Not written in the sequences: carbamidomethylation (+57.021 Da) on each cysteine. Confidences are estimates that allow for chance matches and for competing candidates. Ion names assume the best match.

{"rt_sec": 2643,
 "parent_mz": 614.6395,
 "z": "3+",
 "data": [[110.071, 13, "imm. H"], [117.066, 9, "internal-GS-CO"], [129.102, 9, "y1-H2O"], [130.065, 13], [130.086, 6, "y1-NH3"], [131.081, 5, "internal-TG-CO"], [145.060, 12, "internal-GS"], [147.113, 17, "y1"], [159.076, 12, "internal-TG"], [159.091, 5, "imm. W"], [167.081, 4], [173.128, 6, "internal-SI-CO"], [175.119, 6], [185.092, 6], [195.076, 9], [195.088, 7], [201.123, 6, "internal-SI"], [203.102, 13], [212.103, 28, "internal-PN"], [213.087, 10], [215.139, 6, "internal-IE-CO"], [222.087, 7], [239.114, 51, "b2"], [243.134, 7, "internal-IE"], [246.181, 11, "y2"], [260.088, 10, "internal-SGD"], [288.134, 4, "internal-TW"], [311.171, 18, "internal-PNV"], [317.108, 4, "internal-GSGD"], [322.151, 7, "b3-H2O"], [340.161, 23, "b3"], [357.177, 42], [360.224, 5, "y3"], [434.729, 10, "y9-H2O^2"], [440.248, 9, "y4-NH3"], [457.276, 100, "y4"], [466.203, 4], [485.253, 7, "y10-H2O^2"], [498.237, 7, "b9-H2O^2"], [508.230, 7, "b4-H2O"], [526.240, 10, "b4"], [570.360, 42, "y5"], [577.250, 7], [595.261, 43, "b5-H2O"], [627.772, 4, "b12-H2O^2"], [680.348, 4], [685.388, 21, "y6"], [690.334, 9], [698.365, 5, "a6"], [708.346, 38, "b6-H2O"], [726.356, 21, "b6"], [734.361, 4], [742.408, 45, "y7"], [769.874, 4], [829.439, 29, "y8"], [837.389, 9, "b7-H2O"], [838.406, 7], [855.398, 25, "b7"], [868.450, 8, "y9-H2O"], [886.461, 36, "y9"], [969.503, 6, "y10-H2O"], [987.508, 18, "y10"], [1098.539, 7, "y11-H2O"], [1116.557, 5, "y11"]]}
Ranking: {"THTWSIETGSGDLPNVK": 0.99}
Mods: none
Calculated mass: 1840.8955 Da
Share of listed intensity explained: 83%
Bond coverage: 14 of 16
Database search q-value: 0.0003
Neutral mass: 1840.897 Da
Residues whose order the peaks leave open: T1-H2, S5-I6

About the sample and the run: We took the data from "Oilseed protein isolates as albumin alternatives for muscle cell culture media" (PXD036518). Sample details: organism: Brassica napus; material: rapeseed protein isolate; extract: alkaline extraction, acid precipitation, soluble at pH 7.2, ultrafiltration 3 kDa. Protein cleavage by trypsin. The spectra come from Orbitrap Exploris 480, and fragmentation was by HCD.